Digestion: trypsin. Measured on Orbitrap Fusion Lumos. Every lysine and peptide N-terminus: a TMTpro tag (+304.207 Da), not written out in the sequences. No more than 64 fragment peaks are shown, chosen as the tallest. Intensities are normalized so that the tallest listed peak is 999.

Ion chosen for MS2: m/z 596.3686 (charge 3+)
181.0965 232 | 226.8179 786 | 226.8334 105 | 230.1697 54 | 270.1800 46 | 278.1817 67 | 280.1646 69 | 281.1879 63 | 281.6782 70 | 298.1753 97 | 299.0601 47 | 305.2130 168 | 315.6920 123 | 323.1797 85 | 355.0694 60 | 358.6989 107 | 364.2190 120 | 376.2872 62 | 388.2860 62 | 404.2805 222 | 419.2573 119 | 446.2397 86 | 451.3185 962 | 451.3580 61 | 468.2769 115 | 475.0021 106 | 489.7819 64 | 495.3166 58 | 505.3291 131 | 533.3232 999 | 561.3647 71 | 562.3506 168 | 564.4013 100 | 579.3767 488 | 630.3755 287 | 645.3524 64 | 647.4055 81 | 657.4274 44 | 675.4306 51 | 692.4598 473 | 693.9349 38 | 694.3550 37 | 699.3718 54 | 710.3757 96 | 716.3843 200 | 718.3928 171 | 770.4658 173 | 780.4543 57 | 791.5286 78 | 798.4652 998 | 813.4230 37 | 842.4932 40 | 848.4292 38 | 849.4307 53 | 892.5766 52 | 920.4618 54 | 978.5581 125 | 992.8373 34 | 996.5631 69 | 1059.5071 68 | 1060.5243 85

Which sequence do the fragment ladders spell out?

Precursor (3+) at m/z 596.3686: neutral mass 1786.084 Da.

The y ions, taken from the C-terminus, build up from water plus a proton (19.018):
y1 451.3185: +432.3007 = K(+304.21)
y2 579.3767: +128.0582 = Q
y3 692.4598: +113.0831 = L/I
y4 791.5286: +99.0688 = V
y5 892.5766: +101.0480 = T
The gap from the last y ion to the whole peptide (MH+) is 894.51, which corresponds to an unassigned stretch

b series (read from the N-terminus; start 1.007, a proton):
b1 404.2805: +403.2732 = V with the terminal +304.21
b2 533.3232: +129.0427 = E
b3 630.3755: +97.0523 = P
b5 798.4652: +168.0897 = perhaps A + P (order unknown)
b7 996.5631: +198.0979 = perhaps P + T (order unknown)

From b 798.4652, y 892.5766 and the neutral mass: 97.06 = P

Together the steps give VEP(168.0897 Da)PTVLQK, with each open stretch written as its mass. I and L are not distinguished.

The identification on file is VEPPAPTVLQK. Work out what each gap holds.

168.0897: PA, 168.090 by calculation
Whole peptide: calculated 1786.085 Da, measured 1786.084.

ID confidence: 99%
Interpreted peaks: 533.3232: b2, 798.4652: b5, 451.3185: y1, 579.3767: y2, 692.4598: y3, 630.3755: b3, 404.2805: b1, 770.4658: a5, 562.3506: y2-NH3, 305.2130: intact tag, 505.3291: a2, 978.5581: b7-H2O, 298.1753: int. PTV, 791.5286: y4, 561.3647: y2-H2O, 281.6782: y2-NH3^2, 996.5631: b7, 280.1646: int. PTV-H2O, 376.2872: a1, 495.3166: y6^2, 780.4543: b5-H2O, 892.5766: y5, 675.4306: y3-NH3